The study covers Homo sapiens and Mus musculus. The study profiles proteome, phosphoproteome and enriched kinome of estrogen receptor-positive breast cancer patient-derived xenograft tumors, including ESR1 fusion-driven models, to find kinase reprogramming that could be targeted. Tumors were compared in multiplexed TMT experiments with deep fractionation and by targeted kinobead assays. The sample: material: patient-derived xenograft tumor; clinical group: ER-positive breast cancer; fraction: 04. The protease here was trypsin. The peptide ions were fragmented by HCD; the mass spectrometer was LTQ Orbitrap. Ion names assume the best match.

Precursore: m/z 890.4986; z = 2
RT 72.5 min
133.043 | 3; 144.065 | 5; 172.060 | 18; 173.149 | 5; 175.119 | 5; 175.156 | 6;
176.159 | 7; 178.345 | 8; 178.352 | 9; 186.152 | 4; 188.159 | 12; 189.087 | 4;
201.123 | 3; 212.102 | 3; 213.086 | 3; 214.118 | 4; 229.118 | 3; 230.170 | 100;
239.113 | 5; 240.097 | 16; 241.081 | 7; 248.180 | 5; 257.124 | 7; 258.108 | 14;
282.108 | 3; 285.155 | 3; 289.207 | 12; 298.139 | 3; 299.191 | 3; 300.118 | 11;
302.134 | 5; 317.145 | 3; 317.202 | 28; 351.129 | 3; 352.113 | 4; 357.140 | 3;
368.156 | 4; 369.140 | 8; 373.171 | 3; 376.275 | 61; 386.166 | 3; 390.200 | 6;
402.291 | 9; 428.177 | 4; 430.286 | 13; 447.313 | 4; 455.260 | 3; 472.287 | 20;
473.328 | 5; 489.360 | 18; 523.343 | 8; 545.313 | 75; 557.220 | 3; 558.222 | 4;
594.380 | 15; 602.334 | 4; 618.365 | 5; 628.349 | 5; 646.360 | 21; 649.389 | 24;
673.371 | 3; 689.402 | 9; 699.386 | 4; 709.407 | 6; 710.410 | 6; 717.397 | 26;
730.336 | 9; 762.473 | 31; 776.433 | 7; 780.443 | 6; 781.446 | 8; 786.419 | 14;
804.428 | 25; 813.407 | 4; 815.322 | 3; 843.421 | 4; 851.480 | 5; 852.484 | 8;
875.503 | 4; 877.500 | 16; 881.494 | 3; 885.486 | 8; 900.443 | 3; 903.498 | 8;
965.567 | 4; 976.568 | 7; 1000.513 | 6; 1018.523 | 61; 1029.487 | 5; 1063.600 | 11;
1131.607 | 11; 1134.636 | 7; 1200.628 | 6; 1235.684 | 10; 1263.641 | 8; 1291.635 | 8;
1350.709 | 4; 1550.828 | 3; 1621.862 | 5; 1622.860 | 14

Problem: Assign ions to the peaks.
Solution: 376.275 y1+ +K[TMT6plex], 489.360 y2+ +I, 649.389 y3+ +C[Carbamidomethyl], 762.473 y4+ +L, 877.500 y5+ +D, 976.568 y6+ +V, 1063.600 y7+ +S, 1134.636 y8+ +A, 1235.684 y9+ +T, 1350.709 y10+ +D, 317.202 b1+ +[TMT6plex]-S, 430.286 b2+ +L, 545.313 b3+ +D, 646.360 b4+ +T, 717.397 b5+ +A, 804.428 b6+ +S, 903.498 b7+ +V, 1018.523 b8+ +D, 1131.607 b9+ +L, 1291.635 b10+ +C[Carbamidomethyl], 628.349 b4-H2O+, 699.386 b5-H2O+, 786.419 b6-H2O+, 885.486 b7-H2O+, 1000.513 b8-H2O+, 289.207 a1+, 402.291 a2+, 618.365 a4+, 689.402 a5+, 776.433 a6+, 875.503 a7+, 1263.641 a10+, 881.494 prec-H2O++, 201.123 LD-CO internal, 229.118 LD internal, 302.134 SVD internal, 373.171 ASVD internal, 133.043 immonium C(cam), 230.170 tag ion

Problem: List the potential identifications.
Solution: [TMT6plex]-SLDTASVDLC[Carbamidomethyl]IK[TMT6plex], almost certain

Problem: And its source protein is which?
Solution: Trimethyllysine dioxygenase, mitochondrial (TMLHE, Q9NVH6, Homo sapiens), residues 94 to 105 (other genes whose proteins hold it: 1).